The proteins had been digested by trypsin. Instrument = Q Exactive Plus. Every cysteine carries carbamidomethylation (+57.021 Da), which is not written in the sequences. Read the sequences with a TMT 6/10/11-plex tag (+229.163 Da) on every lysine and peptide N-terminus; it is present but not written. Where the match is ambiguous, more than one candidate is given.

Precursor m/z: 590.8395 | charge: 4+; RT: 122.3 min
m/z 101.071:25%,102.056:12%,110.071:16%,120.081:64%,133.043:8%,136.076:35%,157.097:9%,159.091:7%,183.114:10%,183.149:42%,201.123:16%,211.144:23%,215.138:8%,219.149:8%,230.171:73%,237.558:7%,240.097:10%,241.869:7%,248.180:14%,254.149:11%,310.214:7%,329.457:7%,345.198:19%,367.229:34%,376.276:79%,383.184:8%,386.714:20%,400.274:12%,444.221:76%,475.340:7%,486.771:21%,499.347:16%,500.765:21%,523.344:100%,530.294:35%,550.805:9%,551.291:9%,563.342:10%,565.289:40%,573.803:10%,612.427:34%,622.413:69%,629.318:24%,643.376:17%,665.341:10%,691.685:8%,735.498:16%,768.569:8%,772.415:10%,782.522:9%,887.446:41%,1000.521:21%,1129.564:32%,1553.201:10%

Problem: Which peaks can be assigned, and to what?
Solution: immonium Q = 101.071, immonium E = 102.056, immonium H = 110.071, immonium F = 120.081, immonium Y = 136.076, internal LS-H2O = 183.114, internal PI-CO = 183.149, internal LS = 201.123, internal PI = 211.144, intact tag = 230.171, internal PIV = 310.214, b1 = 367.229, y1 = 376.276, b4 2+ = 386.714, b5 2+ = 444.221, b6 2+ = 500.765, y2 = 523.344, b2 = 530.294, b7 2+ = 565.289, y3 = 622.413, b8 2+ = 629.318, b3 = 643.376, y4 = 735.498, b4 = 772.415, b5 = 887.446, b6 = 1000.521, b7 = 1129.564

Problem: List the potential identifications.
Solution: HYLEDLEQALSPIVFK - confident, 99%

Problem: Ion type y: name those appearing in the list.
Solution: y1, y2, y3 and y4.

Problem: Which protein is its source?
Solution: Serpin family G member 1 (SERPING1, A0A8P0NZC4), residues 493 to 508.